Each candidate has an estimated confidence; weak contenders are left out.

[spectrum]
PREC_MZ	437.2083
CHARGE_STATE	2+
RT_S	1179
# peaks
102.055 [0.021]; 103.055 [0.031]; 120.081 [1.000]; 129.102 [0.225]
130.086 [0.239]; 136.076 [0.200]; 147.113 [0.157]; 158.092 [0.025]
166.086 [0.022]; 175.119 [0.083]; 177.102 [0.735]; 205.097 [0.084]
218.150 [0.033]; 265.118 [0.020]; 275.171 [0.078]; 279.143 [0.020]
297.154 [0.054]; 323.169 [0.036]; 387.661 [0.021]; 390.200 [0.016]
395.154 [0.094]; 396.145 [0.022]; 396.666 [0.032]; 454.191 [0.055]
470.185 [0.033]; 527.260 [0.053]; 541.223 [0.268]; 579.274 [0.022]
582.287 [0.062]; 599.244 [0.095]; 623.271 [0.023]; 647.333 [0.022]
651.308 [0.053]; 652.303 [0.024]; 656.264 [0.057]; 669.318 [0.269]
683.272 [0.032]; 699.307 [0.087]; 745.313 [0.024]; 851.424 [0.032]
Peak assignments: y1 = 147.113, y2 = 218.150, y3 = 275.171, y6 = 582.287, y7 = 669.318, b2 = 205.097, b6 = 599.244, b7 = 656.264, y1-H2O = 129.102, y1-NH3 = 130.086, y4-NH3 = 395.154, y7-H2O = 651.308, a2 = 177.102, F immonium = 120.081
Call: GFSGLDGAK and a sodium ion in place of a proton (+21.982 Da), position not fixed by the fragments
P(correct): 0.90
From protein: Collagen alpha-1(I) chain (Col1a1, P11087)
Position in protein: 258-266

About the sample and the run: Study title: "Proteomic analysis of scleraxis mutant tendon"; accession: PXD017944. Sampled organism(s): Mus musculus. Sample conditions: material: plantaris tendon; genotype: wild type; treatment: mechanical overload; time: 7 days overload; extract: 4 M guanidine-HCl soluble fraction. The protease here was trypsin. The instrument was Q Exactive.